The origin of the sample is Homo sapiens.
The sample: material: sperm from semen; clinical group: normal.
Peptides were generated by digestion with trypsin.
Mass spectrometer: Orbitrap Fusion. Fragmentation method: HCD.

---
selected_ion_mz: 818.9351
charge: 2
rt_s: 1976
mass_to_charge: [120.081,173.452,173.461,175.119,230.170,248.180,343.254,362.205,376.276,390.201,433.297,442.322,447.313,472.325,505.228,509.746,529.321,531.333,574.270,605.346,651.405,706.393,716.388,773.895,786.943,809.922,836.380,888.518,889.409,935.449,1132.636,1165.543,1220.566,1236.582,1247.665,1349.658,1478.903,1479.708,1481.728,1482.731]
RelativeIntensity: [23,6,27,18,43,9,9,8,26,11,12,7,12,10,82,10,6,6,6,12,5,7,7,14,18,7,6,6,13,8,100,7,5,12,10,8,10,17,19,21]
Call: (+229.16)-C(+57.02)DPFSVTEALIR (confidence 99%)
Modifications: a TMT 6/10/11-plex tag on the N-terminus and carbamidomethylation on C1
Molecular formula: C69[13C]4H118N17[15N]O22S
Monoisotopic mass: 1635.8493 Da
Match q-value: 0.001
Peptide ends: one end was not made by the enzyme
Order not fixed by the main ion series: P3-F4, T7-E8
Explained peaks:
1132.636  y10
505.228  b2
230.170  cleaved tag
120.081  imm(F)
175.119  y1
1236.582  b9
390.201  b1
1247.665  y11
472.325  y4
935.449  b6
1349.658  b10
362.205  a1
1165.543  b8
809.922  precursor-18^2
888.518  y8
836.380  b5